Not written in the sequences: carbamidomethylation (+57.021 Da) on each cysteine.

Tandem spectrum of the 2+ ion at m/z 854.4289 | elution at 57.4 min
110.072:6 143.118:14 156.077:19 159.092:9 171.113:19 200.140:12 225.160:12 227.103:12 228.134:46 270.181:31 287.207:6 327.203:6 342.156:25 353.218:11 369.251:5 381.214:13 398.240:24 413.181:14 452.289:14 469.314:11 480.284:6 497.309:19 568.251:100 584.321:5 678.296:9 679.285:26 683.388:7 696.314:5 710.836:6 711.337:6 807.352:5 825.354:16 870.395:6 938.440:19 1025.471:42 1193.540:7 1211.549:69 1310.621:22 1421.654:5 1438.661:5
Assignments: 156.077: y1 +H; 342.156: y2 +W; 568.251: y4 +PE; 696.314: y5 +Q; 825.354: y6 +E; 938.440: y7 +L; 1025.471: y8 +S; 1211.549: y9 +W; 1310.621: y10 +V; 171.113: b2 +GL; 270.181: b3 +V; 398.240: b4 +Q; 497.309: b5 +V; 683.388: b6 +W; 678.296: y5-18; 679.285: y5-17; 1193.540: y9-18; 1421.654: y11-17; 710.836: y11-18(2+); 381.214: b4-17; 480.284: b5-17; 143.118: a2; 469.314: a5; 200.140: int(VQ-28); 227.103: int(PE); 228.134: int(VQ); 327.203: int(VQV); 413.181: int(PEW); 110.072: immonium H; 159.092: immonium W; 711.337: y11-18(2+) iso1
Likeliest peptide: GLVQVWSLEQPEWH, probability 0.99
Elemental formula: C80H114N20O22
Intensity explained: 90%
Bonds covered: 11 of 13
Protein match: WD repeat-containing protein WRAP73 (WRAP73, Q9P2S5)
Protein positions: 71-84
Neutral mass: 1706.843 Da
Order taken from the database: G1-L2, P11-E12

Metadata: The material is from Homo sapiens. Fragmentation type: HCD.